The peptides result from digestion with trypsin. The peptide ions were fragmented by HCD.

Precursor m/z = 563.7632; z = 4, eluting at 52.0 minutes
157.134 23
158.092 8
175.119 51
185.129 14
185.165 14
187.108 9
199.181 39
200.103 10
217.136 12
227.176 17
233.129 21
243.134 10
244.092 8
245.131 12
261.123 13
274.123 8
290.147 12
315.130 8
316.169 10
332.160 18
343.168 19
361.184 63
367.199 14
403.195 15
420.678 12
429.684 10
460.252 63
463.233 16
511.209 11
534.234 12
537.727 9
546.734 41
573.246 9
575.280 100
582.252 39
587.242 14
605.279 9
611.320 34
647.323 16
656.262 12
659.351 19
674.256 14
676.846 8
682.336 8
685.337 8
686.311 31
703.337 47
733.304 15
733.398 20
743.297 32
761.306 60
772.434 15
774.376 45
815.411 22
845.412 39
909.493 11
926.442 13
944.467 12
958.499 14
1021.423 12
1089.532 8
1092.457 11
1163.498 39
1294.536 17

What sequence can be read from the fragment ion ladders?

The precursor at m/z 563.7632, charge 4+, has a neutral mass of 2251.024 Da.

y fragments, read from the C-terminus, starting with one water and one proton (19.018):
y1 175.119: +156.101 = R
y2 290.147: +115.028 = D
y3 361.184: +71.037 = A
y4 460.252: +99.068 = V
y5 575.280: +115.028 = D
y6 703.337: +128.057 = Q
y7 774.376: +71.039 = A
y8 845.412: +71.036 = A
y9 958.499: +113.087 = L/I
y10 1089.532: +131.033 = M
Intact peptide (MH+) less the final y ion: 1162.50 = a gap (residues unknown)

From the N-terminus, the b series, with one proton (1.007) as its origin:
b 587.242: +586.235 = a gap (residues unknown)
b 761.306: +174.064 = tentatively S + S
b 1021.423: +260.117 = tentatively L/I + M(+15.99), or P + Y, order unknown
b 1092.457: +71.034 = A
b 1163.498: +71.041 = A
b 1294.536: +131.038 = M

Together the steps give <586.235><174.064><260.117>AAMLAAQDVADR, with each open stretch written as its mass. Leu and Ile weigh the same, so both are written L.

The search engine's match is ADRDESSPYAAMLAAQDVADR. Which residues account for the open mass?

ADRDE accounts for the 586.235 gap (calc. 586.235).
SS accounts for the 174.064 gap (calc. 174.064).
PY accounts for the 260.117 gap (calc. 260.116).
Whole peptide: calculated 2251.018 Da, measured 2251.024.

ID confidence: 0.99
Matched peaks: internal LA-CO (157.13); y1-NH3 (158.09); y1 (175.12); internal LA (185.13); internal AQ (200.10); internal ML-CO (217.14); internal PY-CO (233.13); internal QD (244.09); internal ML (245.13); internal PY (261.12); internal AAM (274.12); y2 (290.15); internal AQD (315.13); internal AML (316.17); internal PYA (332.16); y3 (361.18); internal PYAA (403.20); b8-H2O(2+) (420.68); b8(2+) (429.68); y4 (460.25); b10-H2O(2+) (537.73); b10(2+) (546.73); b11-H2O(2+) (573.25); y5 (575.28); b11(2+) (582.25); b5 (587.24); internal PYAAML (647.32); b6-H2O (656.26); y6-NH3 (686.31); y6 (703.34); b7-H2O (743.30); b7 (761.31); y7 (774.38); y8 (845.41); y9 (958.50); b9 (1021.42); y10 (1089.53); b10 (1092.46); b11 (1163.50); b12 (1294.54)